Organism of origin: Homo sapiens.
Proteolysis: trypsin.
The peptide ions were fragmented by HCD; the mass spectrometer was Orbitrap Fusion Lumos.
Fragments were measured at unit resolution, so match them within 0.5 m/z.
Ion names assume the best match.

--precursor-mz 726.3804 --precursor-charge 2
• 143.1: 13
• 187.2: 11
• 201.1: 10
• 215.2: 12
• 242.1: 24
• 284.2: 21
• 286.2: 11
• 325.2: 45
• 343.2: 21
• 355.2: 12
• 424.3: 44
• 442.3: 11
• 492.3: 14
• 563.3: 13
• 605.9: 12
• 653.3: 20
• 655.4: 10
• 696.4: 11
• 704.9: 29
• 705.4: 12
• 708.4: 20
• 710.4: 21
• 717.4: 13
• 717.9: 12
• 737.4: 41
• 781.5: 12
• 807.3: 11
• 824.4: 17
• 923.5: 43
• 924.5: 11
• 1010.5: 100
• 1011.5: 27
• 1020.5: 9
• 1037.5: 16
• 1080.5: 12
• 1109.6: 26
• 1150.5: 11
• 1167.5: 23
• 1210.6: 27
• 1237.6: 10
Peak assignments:
ion	m/z
b1	143.1
b2	242.1
y2	284.2
b3-H2O	325.2
b3	343.2
b4-H2O	424.3
b4	442.3
y11++	605.9
b12++	653.3
y12++	655.4
p-H2O++	717.4
y6	737.4
y8	923.5
y8 iso1	924.5
y9	1010.5
y9 iso1	1011.5
y10	1109.6
b11-H2O	1150.5
y11	1210.6
Possible sequences:
1) [+43.0058]-VVTVSGEPEQVHK (confidence 85%)
Modifications: carbamylation on the N-terminus; Cleavages seen: 8 of 12; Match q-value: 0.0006; From protein: RNA-binding protein Nova-2 (NOVA2, Q9UNW9); Position in protein: 179-191; Order not fixed by the main ion series: G6-E7, P8-V11